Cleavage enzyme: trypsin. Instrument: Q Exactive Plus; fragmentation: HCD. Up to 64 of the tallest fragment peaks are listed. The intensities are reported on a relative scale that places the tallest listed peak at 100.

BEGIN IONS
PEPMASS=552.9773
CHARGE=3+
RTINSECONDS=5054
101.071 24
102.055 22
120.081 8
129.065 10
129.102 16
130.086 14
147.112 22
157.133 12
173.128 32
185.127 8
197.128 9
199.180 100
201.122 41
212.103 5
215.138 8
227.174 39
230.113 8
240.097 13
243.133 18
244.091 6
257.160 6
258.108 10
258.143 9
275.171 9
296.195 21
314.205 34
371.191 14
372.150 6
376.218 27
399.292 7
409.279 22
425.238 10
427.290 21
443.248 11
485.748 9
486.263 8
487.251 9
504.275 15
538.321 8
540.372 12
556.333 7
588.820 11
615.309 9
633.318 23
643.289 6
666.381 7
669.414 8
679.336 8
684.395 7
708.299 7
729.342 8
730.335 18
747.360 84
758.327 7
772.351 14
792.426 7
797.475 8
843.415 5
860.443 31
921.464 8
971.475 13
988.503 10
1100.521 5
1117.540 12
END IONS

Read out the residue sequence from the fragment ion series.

Precursor at m/z 552.9773 and 3+, hence neutral mass 1655.910 Da.

y series (read from the C-terminus; start 19.018, water plus a proton):
y1 147.112: +128.094 = K
y2 275.171: +128.059 = Q
y3 376.218: +101.047 = T
y4 504.275: +128.057 = Q
y5 633.318: +129.043 = E
y6 747.360: +114.042 = N
y7 860.443: +113.083 = L/I
y8 988.503: +128.060 = Q
y9 1117.540: +129.037 = E
Going from the last y ion to the whole peptide (MH+): 539.38 = a gap (residues unknown)

b ions: N-terminus first, starting mass one proton (1.007):
b2 227.174: +226.167 = a gap consistent with L/I + L/I
b3 314.205: +87.031 = S
b4 427.290: +113.085 = L/I
b5 540.372: +113.082 = L/I
b6 669.414: +129.042 = E
b7 797.475: +128.061 = Q

Putting the steps together: <226.167>SLLEQLNEQTQK. This is not a full sequence. Leu and Ile weigh the same, so both are written L.

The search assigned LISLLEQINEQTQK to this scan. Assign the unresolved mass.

- LI: calculated 226.168, observed 226.167
Total: 1655.909 Da calculated, 1655.910 Da from the precursor.

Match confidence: very high, 99%
Labelled peaks:
  101.07 imm Q
  102.06 imm E
  129.10 y1-H2O
  130.09 y1-NH3
  147.11 y1
  173.13 int IS-CO
  199.18 a2
  201.12 int IS
  212.10 int QT-H2O
  215.14 int LE-CO
  227.17 b2
  230.11 int QT
  240.10 int EQ-H2O
  243.13 int LE
  244.09 int NE
  257.16 y2-H2O
  258.11 int EQ
  258.14 y2-NH3
  275.17 y2
  296.20 b3-H2O
  314.21 b3
  371.19 int LEQ
  372.15 int NEQ
  376.22 y3
  399.29 a4
  409.28 b4-H2O
  427.29 b4
  443.25 int SLLE
  485.75 y8-H2O 2+
  486.26 y4-H2O
  487.25 y4-NH3
  504.28 y4
  540.37 b5
  615.31 y5-H2O
  633.32 y5
  669.41 b6
  730.34 y6-NH3
  747.36 y6
  797.48 b7
  843.42 y7-NH3
  860.44 y7
  971.48 y8-NH3
  988.50 y8
  1100.52 y9-NH3
  1117.54 y9